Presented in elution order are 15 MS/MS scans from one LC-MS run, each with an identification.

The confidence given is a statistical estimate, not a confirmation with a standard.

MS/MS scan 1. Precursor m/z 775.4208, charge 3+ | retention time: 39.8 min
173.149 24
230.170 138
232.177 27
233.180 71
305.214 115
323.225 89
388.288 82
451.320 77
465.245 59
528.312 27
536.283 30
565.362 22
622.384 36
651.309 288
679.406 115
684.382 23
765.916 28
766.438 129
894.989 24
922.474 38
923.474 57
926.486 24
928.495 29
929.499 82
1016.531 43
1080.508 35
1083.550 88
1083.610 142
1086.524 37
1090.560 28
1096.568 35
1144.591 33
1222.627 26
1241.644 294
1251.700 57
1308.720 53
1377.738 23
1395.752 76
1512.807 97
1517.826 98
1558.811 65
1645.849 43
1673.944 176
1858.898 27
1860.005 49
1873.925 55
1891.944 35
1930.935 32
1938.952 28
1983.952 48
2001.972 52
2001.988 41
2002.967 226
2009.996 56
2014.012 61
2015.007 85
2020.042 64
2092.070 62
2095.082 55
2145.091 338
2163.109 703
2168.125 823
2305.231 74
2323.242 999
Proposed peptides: {"[TMTpro]-C[Carbamidomethyl]ADK[TMTpro]PAGSYSGGNK[TMTpro]": "almost certain"}
Mods: a TMTpro tag on the N-terminus, carbamidomethylation on C1, a TMTpro tag on K4 and a TMTpro tag on K14
Precursor error: -0.3 ppm
Bond coverage: 13 of 13
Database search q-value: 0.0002
Protein's organism: Rattus norvegicus
What each peak is: 451.320 y1 +K[TMTpro], 565.362 y2 +N, 622.384 y3 +G, 679.406 y4 +G, 766.438 y5 +S, 929.499 y6 +Y, 1016.531 y7 +S, 1144.591 y9 +AG, 1241.644 y10 +P, 1673.944 y11 +K[TMTpro], 894.989 y12(2+) +D, 1860.005 y13 +A, 465.245 b1 +[TMTpro]-C[Carbamidomethyl], 536.283 b2 +A, 651.309 b3 +D, 1083.610 b4 +K[TMTpro], 1251.700 b6 +PA, 1308.720 b7 +G, 1395.752 b8 +S, 1558.811 b9 +Y, 1645.849 b10 +S, 1873.925 b13 +GGN, 1377.738 b8-H2O, 305.214 cleaved tag

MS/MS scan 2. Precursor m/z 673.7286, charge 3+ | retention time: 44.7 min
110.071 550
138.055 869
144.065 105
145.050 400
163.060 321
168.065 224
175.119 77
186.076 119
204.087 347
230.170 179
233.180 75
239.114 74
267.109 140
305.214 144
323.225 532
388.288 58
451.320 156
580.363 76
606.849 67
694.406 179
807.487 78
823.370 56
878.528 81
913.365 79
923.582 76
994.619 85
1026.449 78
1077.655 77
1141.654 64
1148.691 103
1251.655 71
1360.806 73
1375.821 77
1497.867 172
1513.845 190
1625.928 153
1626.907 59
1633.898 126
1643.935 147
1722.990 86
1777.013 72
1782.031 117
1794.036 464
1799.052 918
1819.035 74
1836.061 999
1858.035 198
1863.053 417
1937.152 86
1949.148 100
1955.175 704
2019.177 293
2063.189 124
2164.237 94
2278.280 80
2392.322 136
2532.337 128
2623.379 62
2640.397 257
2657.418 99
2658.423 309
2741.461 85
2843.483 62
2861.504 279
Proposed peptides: {"[TMTpro]-K[TMTpro]GEAM[Oxidation]ALNEK[TMTpro]": "highly likely"}
Mods: a TMTpro tag on the N-terminus, a TMTpro tag on K1, oxidation on M5 and a TMTpro tag on K10
Precursor error: -0.6 ppm
Bond coverage: 7 of 9
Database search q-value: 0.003
What each peak is: 451.320 y1 +K[TMTpro], 580.363 y2 +E, 694.406 y3 +N, 807.487 y4 +L, 878.528 y5 +A, 923.582 b3 +[TMTpro]-K[TMTpro]GE, 994.619 b4 +A, 1141.654 b5 +M[Oxidation], 606.849 b6(2+) +A, 1077.655 b5-CH4SO, 1148.691 b6-CH4SO, 1375.821 b8-CH4SO, 2019.177 parent, 305.214 cleaved tag

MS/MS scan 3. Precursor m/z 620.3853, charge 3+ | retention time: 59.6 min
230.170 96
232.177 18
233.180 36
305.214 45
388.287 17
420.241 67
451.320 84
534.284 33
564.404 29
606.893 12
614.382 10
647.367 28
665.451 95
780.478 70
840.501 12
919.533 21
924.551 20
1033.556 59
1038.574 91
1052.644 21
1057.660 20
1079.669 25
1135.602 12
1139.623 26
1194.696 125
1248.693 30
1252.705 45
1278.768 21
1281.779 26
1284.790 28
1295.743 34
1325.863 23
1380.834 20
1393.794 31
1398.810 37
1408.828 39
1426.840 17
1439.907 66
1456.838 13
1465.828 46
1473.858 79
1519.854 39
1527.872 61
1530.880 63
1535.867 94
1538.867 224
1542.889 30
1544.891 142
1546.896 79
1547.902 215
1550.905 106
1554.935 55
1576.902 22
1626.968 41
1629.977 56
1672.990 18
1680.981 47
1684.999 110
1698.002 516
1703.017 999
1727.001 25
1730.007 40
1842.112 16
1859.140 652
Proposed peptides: {"[TMTpro]-DNLK[TMTpro]DTLK[TMTpro]": "highly likely"}
Mods: a TMTpro tag on the N-terminus, a TMTpro tag on K4 and a TMTpro tag on K8
Precursor error: -0.3 ppm
Bond coverage: 7 of 7
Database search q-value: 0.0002
Protein's organism: Rattus norvegicus
What each peak is: 451.320 y1 +K[TMTpro], 564.404 y2 +L, 665.451 y3 +T, 780.478 y4 +D, 606.893 y5(2+) +K[TMTpro], 1325.863 y6 +L, 1439.907 y7 +N, 420.241 b1 +[TMTpro]-D, 534.284 b2 +N, 647.367 b3 +L, 1079.669 b4 +K[TMTpro], 1194.696 b5 +D, 1295.743 b6 +T, 1408.828 b7 +L, 1380.834 a7, 614.382 parent-H2O(3+), 1859.140 parent, 305.214 cleaved tag

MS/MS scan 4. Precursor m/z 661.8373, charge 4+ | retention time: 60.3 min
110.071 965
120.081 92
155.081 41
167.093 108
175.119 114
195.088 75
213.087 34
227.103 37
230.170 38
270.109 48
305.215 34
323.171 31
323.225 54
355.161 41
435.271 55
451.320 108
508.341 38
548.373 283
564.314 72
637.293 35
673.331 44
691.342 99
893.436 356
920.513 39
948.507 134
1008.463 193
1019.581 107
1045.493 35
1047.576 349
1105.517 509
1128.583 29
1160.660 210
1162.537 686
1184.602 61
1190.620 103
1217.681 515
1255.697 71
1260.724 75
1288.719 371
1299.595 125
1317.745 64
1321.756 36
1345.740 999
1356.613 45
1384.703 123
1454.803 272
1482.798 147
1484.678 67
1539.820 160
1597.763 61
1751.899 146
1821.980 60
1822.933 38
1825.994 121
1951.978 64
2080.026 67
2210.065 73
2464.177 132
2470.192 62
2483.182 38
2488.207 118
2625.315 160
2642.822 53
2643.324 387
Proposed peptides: {"[TMTpro]-REEGTAVLGAGHGPDAEEEFLR": "almost certain"}
Mods: a TMTpro tag on the N-terminus
Precursor error: -0.5 ppm
Bond coverage: 15 of 21
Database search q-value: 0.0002
Protein's organism: Rattus norvegicus
What each peak is: 175.119 y1 +R, 435.271 y3 +FL, 564.314 y4 +E, 893.436 y7 +AEE, 1008.463 y8 +D, 1105.517 y9 +P, 1162.537 y10 +G, 1299.595 y11 +H, 1356.613 y12 +G, 1484.678 y14 +GA, 1597.763 y15 +L, 948.507 b6, 1047.576 b7 +V, 1160.660 b8 +L, 1217.681 b9 +G, 1288.719 b10 +A, 1345.740 b11 +G, 1482.798 b12 +H, 1539.820 b13 +G, 1751.899 b15 +PD, 1822.933 b16 +A, 1951.978 b17 +E, 2210.065 b19 +EE, 920.513 a6, 1019.581 a7, 1260.724 a10, 1317.745 a11, 1454.803 a12, 155.081 internal-GP, 167.093 internal-GH-CO, 195.088 internal-GH, 213.087 internal-PD, 270.109 internal-GPD, 110.071 imm(H), 120.081 imm(F), 305.215 cleaved tag

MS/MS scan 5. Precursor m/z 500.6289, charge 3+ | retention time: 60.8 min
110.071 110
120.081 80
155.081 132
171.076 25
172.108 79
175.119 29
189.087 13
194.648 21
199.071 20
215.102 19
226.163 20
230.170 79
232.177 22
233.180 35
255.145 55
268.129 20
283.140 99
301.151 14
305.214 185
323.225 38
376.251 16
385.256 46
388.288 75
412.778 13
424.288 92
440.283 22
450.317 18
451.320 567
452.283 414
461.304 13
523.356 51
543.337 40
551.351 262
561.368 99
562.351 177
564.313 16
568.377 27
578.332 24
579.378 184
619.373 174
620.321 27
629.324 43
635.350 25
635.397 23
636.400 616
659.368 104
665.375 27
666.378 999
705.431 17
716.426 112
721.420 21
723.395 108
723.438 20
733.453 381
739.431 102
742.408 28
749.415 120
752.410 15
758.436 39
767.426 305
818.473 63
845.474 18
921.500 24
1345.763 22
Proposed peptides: {"[TMTpro]-FVDTPGQK[TMTpro]": "almost certain"}
Mods: a TMTpro tag on the N-terminus and a TMTpro tag on K8
Precursor error: +0.5 ppm
Bond coverage: 7 of 7
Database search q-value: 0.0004
What each peak is: 451.320 y1 +K[TMTpro], 226.163 y1(2+), 579.378 y2 +Q, 636.400 y3 +G, 733.453 y4 +P, 452.283 b1 +[TMTpro]-F, 551.351 b2 +V, 666.378 b3 +D, 767.426 b4 +T, 921.500 b6 +PG, 561.368 y2-H2O, 562.351 y2-NH3, 619.373 y3-NH3, 716.426 y4-NH3, 749.415 b4-H2O, 424.288 a1, 523.356 a2, 739.431 a4, 155.081 internal-PG, 215.102 internal-VD, 283.140 internal-PGQ, 120.081 imm(F), 305.214 cleaved tag

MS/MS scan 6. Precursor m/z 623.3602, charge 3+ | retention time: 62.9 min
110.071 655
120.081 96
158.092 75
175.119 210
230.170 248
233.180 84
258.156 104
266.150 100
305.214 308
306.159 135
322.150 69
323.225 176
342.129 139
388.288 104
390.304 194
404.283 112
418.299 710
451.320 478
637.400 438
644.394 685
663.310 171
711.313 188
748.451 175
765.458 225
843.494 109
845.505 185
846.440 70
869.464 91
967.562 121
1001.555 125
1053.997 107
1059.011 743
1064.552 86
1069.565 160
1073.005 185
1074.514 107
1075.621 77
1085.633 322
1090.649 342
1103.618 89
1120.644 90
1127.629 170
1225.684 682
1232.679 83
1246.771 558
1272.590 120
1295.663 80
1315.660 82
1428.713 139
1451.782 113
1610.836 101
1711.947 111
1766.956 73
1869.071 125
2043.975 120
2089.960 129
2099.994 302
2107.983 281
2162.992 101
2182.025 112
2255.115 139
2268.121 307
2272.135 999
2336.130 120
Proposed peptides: {"[TMTpro]-IPEPPAGHQWK[TMTpro]": "almost certain"}
Mods: a TMTpro tag on the N-terminus and a TMTpro tag on K11
Precursor error: -0.7 ppm
Bond coverage: 6 of 10
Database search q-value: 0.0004
Protein's organism: Rattus norvegicus
What each peak is: 451.320 y1 +K[TMTpro], 637.400 y2 +W, 765.458 y3 +Q, 1127.629 y7, 418.299 b1 +[TMTpro]-I, 644.394 b3 +PE, 1103.618 b8, 390.304 a1, 1075.621 a8, 266.150 internal-PPA, 110.071 imm(H), 305.214 cleaved tag

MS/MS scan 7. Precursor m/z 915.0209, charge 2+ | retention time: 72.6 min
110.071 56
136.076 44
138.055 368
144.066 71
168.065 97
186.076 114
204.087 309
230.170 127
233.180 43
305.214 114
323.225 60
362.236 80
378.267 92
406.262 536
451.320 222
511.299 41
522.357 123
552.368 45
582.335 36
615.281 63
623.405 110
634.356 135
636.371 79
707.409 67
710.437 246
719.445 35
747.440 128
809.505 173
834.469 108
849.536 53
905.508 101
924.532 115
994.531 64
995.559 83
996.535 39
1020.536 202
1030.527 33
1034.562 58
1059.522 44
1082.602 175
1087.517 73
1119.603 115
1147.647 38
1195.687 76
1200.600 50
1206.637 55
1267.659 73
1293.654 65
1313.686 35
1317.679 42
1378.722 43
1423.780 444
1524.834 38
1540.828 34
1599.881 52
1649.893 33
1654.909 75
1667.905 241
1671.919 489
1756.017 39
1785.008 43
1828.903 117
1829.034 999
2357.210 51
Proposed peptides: {"[TMTpro]-TPMLSADVSTAK[TMTpro]": "almost certain"}
Mods: a TMTpro tag on the N-terminus and a TMTpro tag on K12
Precursor error: +0.6 ppm
Bond coverage: 10 of 11
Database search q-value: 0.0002
What each peak is: 451.320 y1 +K[TMTpro], 522.357 y2 +A, 623.405 y3 +T, 710.437 y4 +S, 809.505 y5 +V, 924.532 y6 +D, 1082.602 y8 +SA, 1195.687 y9 +L, 1423.780 y11 +PM, 406.262 b1 +[TMTpro]-T, 634.356 b3 +PM, 747.440 b4 +L, 834.469 b5 +S, 905.508 b6 +A, 1020.536 b7 +D, 1119.603 b8 +V, 1206.637 b9 +S, 1378.722 b11 +TA, 378.267 a1, 719.445 a4, 1829.034 parent, 615.281 internal-PMLSAD, 305.214 cleaved tag

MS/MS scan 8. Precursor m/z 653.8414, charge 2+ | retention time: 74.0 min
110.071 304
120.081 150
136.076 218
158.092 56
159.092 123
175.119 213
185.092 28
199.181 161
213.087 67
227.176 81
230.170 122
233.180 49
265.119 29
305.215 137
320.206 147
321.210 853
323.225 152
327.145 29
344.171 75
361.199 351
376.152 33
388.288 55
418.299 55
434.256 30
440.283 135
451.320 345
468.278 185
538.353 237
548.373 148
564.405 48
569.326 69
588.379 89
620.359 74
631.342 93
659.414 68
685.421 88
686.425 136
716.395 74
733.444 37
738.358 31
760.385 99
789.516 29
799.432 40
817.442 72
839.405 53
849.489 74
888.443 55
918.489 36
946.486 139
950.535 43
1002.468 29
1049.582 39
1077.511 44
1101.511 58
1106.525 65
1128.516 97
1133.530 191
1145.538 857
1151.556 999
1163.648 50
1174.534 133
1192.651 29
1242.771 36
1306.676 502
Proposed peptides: {"[TMTpro]-YTFTEWR": "almost certain"}
Mods: a TMTpro tag on the N-terminus
Precursor error: +0.3 ppm
Bond coverage: 6 of 6
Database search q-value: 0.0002
Protein's organism: Rattus norvegicus
What each peak is: 175.119 y1 +R, 361.199 y2 +W, 738.358 y5 +FTE, 839.405 y6 +T, 468.278 b1 +[TMTpro]-Y, 569.326 b2 +T, 716.395 b3 +F, 817.442 b4 +T, 946.486 b5 +E, 158.092 y1-NH3, 344.171 y2-NH3, 799.432 b4-H2O, 440.283 a1, 918.489 a5, 1306.676 parent, 120.081 imm(F), 136.076 imm(Y), 159.092 imm(W), 305.215 cleaved tag

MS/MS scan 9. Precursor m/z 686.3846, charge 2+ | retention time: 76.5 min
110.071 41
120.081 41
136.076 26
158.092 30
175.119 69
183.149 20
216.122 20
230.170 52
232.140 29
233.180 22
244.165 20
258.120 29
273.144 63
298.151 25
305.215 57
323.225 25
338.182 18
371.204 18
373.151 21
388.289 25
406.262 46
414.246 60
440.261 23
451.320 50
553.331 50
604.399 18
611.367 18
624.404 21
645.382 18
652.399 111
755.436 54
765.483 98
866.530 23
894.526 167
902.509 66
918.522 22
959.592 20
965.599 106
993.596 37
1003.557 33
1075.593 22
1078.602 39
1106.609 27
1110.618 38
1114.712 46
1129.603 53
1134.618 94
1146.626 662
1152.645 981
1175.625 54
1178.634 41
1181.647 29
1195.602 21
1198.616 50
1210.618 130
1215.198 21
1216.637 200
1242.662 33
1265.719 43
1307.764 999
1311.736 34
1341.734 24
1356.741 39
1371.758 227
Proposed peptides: {"[TMTpro]-TFVLEVM[Oxidation]GR": "highly likely"}
Mods: a TMTpro tag on the N-terminus and oxidation on M7
Precursor error: -0.4 ppm
Bond coverage: 8 of 8
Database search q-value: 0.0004
What each peak is: 175.119 y1 +R, 232.140 y2 +G, 406.262 b1 +[TMTpro]-T, 553.331 b2 +F, 652.399 b3 +V, 765.483 b4 +L, 894.526 b5 +E, 993.596 b6 +V, 158.092 y1-NH3, 414.246 y4-CH4SO, 755.436 y7-CH4SO, 902.509 y8-CH4SO, 624.404 a3, 866.530 a5, 965.599 a6, 1371.758 parent, 120.081 imm(F), 305.215 cleaved tag

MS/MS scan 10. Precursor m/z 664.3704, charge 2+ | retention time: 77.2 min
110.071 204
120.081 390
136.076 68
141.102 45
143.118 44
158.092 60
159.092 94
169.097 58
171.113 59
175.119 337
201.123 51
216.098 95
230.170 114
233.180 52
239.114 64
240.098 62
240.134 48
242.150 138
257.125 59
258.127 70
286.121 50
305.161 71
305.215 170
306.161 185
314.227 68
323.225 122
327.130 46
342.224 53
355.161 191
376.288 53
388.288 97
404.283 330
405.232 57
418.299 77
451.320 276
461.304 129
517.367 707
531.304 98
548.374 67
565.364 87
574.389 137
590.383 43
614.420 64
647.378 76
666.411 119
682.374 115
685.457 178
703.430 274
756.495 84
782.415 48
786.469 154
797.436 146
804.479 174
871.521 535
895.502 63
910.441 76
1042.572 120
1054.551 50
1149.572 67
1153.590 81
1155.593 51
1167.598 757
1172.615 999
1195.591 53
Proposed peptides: {"[TMTpro]-ISYEWAVR": "highly likely"}
Mods: a TMTpro tag on the N-terminus
Precursor error: +0.4 ppm
Bond coverage: 4 of 7
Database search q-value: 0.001
Protein's organism: Rattus norvegicus
What each peak is: 175.119 y1 +R, 531.304 y4 +WAV, 910.441 y7 +SYE, 418.299 b1 +[TMTpro]-I, 797.436 b4 +SYE, 1054.551 b6 +WA, 158.092 y1-NH3, 136.076 imm(Y), 159.092 imm(W), 305.215 cleaved tag

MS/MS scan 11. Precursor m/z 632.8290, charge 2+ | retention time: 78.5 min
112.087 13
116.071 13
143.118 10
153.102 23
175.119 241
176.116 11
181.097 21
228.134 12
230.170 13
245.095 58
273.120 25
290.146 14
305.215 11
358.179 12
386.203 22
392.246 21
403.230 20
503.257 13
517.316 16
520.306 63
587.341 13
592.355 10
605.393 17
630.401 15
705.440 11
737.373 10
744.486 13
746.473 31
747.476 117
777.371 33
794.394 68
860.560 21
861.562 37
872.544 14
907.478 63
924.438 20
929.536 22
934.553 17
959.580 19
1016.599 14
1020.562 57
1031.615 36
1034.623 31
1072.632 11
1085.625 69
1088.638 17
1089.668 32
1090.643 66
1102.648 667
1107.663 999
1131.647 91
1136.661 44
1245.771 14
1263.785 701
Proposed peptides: {"[Acetyl]-AMILGYWNVR": "highly likely"}
Mods: acetylation on the N-terminus
Precursor error: +0.0 ppm
Bond coverage: 5 of 9
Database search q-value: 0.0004
Protein's organism: Rattus norvegicus
What each peak is: 175.119 y1 +R, 737.373 y5, 794.394 y6 +G, 907.478 y7 +L, 1020.562 y8 +I, 245.095 b2 +[Acetyl]-AM, 358.179 b3 +I, 777.371 y6-NH3, 112.087 imm(R-NH3)

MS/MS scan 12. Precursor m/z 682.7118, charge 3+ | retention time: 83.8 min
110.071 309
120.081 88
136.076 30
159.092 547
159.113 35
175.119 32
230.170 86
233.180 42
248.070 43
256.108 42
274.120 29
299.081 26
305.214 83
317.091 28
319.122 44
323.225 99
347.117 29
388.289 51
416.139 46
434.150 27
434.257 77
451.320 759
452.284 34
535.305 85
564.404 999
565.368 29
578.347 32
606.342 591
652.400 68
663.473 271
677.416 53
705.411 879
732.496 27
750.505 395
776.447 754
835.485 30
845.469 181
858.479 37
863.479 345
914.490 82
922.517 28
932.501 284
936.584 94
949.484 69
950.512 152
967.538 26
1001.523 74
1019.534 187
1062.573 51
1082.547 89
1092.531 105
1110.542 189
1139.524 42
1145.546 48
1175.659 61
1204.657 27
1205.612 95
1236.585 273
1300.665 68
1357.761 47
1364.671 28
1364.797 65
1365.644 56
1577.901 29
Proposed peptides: {"[TMTpro]-ETAVASSC[Carbamidomethyl]WSVLK[TMTpro]": "almost certain"}
Mods: a TMTpro tag on the N-terminus, carbamidomethylation on C8 and a TMTpro tag on K13
Precursor error: +1.1 ppm
Bond coverage: 12 of 12
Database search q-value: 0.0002
Protein's organism: Rattus norvegicus
What each peak is: 451.320 y1 +K[TMTpro], 564.404 y2 +L, 663.473 y3 +V, 750.505 y4 +S, 936.584 y5 +W, 434.257 b1 +[TMTpro]-E, 535.305 b2 +T, 606.342 b3 +A, 705.411 b4 +V, 776.447 b5 +A, 863.479 b6 +S, 950.512 b7 +S, 1110.542 b8 +C[Carbamidomethyl], 732.496 y4-H2O, 845.469 b6-H2O, 932.501 b7-H2O, 1092.531 b8-H2O, 1365.644 b10-H2O, 578.347 a3, 677.416 a4, 835.485 a6, 922.517 a7, 1082.547 a8, 248.070 internal-SC[Carbamidomethyl], 256.108 internal-WS-H2O, 274.120 internal-WS, 319.122 internal-C[Carbamidomethyl]W-CO, 347.117 internal-C[Carbamidomethyl]W, 416.139 internal-SC[Carbamidomethyl]W-H2O, 434.150 internal-SC[Carbamidomethyl]W, 159.092 imm(W), 305.214 cleaved tag

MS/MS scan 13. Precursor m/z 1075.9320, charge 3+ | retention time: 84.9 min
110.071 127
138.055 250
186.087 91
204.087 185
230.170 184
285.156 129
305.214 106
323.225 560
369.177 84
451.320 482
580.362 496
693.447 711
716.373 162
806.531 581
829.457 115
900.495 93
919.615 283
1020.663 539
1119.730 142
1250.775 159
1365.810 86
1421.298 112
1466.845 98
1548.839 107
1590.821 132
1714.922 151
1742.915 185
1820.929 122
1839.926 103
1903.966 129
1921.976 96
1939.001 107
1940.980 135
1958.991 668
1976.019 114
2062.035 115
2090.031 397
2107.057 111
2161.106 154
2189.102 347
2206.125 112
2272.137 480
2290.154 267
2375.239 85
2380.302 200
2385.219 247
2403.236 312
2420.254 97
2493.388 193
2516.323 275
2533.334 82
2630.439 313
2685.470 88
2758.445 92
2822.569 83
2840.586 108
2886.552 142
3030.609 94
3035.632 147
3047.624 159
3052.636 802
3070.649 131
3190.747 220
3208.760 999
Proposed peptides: {"[TMTpro]-QGVTPLHLASQEGHTDMVTLLLEK[TMTpro]": "highly likely"}
Mods: a TMTpro tag on the N-terminus and a TMTpro tag on K24
Precursor error: +0.5 ppm
Bond coverage: 10 of 23
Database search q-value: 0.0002
Protein's organism: Rattus norvegicus
What each peak is: 451.320 y1 +K[TMTpro], 580.362 y2 +E, 693.447 y3 +L, 806.531 y4 +L, 919.615 y5 +L, 1020.663 y6 +T, 1119.730 y7 +V, 1250.775 y8 +M, 1365.810 y9 +D, 1466.845 y10 +T, 1976.019 b16, 2107.057 b17 +M, 2206.125 b18 +V, 2420.254 b20 +TL, 2533.334 b21 +L, 1548.839 b12-NH3, 1742.915 b14-NH3, 1958.991 b16-NH3, 2090.031 b17-NH3, 2189.102 b18-NH3, 2290.154 b19-NH3, 2403.236 b20-NH3, 2516.323 b21-NH3, 2758.445 b23-NH3, 110.071 imm(H), 305.214 cleaved tag

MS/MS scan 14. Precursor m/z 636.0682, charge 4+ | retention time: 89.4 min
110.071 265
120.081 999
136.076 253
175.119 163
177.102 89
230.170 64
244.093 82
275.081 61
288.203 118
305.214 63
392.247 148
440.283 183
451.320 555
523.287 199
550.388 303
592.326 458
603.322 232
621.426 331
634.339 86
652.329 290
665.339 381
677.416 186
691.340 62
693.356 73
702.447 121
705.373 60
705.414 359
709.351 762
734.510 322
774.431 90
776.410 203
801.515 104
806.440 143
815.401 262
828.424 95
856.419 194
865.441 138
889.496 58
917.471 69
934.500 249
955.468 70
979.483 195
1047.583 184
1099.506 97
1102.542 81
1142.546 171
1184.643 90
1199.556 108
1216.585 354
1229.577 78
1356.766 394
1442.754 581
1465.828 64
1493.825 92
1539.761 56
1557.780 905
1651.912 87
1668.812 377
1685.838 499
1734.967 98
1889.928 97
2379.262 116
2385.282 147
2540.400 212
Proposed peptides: {"[TMTpro]-SMEGFQDLLNMRPDQSNVR": "almost certain"}
Mods: a TMTpro tag on the N-terminus
Precursor error: +0.0 ppm
Bond coverage: 13 of 18
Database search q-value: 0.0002
Protein's organism: Rattus norvegicus
What each peak is: 175.119 y1 +R, 603.322 y5, 815.401 y7 +PD, 1102.542 y9 +MR, 1216.585 y10 +N, 665.339 y11(2+) +L, 1442.754 y12 +L, 1557.780 y13 +D, 1685.838 y14 +Q, 1889.928 y16 +GF, 392.247 b1 +[TMTpro]-S, 523.287 b2 +M, 652.329 b3 +E, 709.351 b4 +G, 856.419 b5 +F, 1099.506 b7 +QD, 1199.556 y10-NH3, 1539.761 y13-H2O, 1668.812 y14-NH3, 691.340 b4-H2O, 828.424 a5, 244.093 internal-QD, 120.081 imm(F), 305.214 cleaved tag

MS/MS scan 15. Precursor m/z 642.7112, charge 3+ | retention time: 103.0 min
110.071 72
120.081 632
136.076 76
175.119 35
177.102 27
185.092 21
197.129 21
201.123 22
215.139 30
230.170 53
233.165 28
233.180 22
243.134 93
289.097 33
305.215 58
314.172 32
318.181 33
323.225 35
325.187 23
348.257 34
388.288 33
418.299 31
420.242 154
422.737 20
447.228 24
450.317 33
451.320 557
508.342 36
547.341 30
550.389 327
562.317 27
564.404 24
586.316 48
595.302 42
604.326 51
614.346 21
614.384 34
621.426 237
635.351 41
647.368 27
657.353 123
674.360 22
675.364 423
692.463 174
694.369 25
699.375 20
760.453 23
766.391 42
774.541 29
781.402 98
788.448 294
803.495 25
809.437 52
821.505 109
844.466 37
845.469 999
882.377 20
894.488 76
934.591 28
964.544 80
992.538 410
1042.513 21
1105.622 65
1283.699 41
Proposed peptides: {"[TMTpro]-DPSALGFLEAAVK[TMTpro]": "almost certain"}
Mods: a TMTpro tag on the N-terminus and a TMTpro tag on K13
Precursor error: -0.1 ppm
Bond coverage: 11 of 12
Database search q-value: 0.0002
Protein's organism: Rattus norvegicus
What each peak is: 451.320 y1 +K[TMTpro], 550.389 y2 +V, 621.426 y3 +A, 692.463 y4 +A, 821.505 y5 +E, 934.591 y6 +L, 420.242 b1 +[TMTpro]-D, 604.326 b3 +PS, 675.364 b4 +A, 788.448 b5 +L, 845.469 b6 +G, 992.538 b7 +F, 1105.622 b8 +L, 803.495 y5-H2O, 586.316 b3-H2O, 657.353 b4-H2O, 647.368 a4, 760.453 a5, 964.544 a7, 185.092 internal-PS, 215.139 internal-LE-CO, 243.134 internal-LE, 314.172 internal-LEA, 318.181 internal-LGF, 120.081 imm(F), 305.215 cleaved tag

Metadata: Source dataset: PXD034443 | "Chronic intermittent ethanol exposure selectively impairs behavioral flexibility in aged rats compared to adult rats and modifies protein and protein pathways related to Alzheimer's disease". Organism of origin: Rattus norvegicus. Young adult (8 weeks) and aged (70 weeks) rats received ethanol or water by gavage every other day ten times, then were tested for spatial memory and behavioral flexibility. Hippocampal proteomes and phosphoproteomes were compared between ethanol- and water-treated rats within each age group using TMTpro multiplexing, with one plex per age group fractionated into many runs. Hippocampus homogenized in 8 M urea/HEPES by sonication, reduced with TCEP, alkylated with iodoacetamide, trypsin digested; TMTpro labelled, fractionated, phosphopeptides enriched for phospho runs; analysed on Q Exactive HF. Protease for the digest: trypsin. The instrument was Q Exactive HF.